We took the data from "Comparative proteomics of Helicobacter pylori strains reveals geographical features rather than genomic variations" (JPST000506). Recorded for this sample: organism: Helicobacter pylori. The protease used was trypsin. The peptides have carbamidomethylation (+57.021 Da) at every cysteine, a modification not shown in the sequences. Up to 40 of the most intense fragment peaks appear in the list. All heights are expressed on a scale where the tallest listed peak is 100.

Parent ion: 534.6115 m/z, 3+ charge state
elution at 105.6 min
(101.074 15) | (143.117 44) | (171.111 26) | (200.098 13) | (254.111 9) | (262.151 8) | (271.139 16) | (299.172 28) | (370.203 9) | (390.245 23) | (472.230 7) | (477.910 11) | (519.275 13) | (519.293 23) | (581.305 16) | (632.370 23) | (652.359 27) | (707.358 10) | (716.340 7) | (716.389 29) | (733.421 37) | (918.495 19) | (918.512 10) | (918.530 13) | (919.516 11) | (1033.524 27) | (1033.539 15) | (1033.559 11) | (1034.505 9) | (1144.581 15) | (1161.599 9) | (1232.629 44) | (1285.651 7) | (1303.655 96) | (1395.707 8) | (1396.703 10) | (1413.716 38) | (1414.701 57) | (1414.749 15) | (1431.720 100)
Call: AVQAAQDGQTLESRK
Certainty: 99%
PTMs: none
Formula: C65H112N22O25
Mass error: -2.6 ppm
Bond coverage: 10 of 14
Protein match: Flagellin (F7218_01790, A0A7K1NYV2)
Location: 96-110
Species: Helicobacter pylori
Neutral mass: 1600.813 Da
Residues whose order the peaks leave open: A1-V2, G8-Q9, S13-K15
Peak labels: 101.074 = Imm-Q, 143.117 = a2, 171.111 = b2, 271.139 = QAA internal, 299.172 = b3, 370.203 = b4, 390.245 = y3, 477.910 = y13^3, 519.293 = y4, 581.305 = y10^2, 632.370 = y5, 707.358 = y13-H2O^2, 716.340 = y13^2, 716.389 = y6-NH3, 733.421 = y6, 918.495 = y8, 1033.524 = y9, 1144.581 = y10-NH3, 1161.599 = y10, 1232.629 = y11, 1285.651 = y12-H2O, 1303.655 = y12, 1413.716 = y13-H2O, 1414.701 = y13-NH3, 1431.720 = y13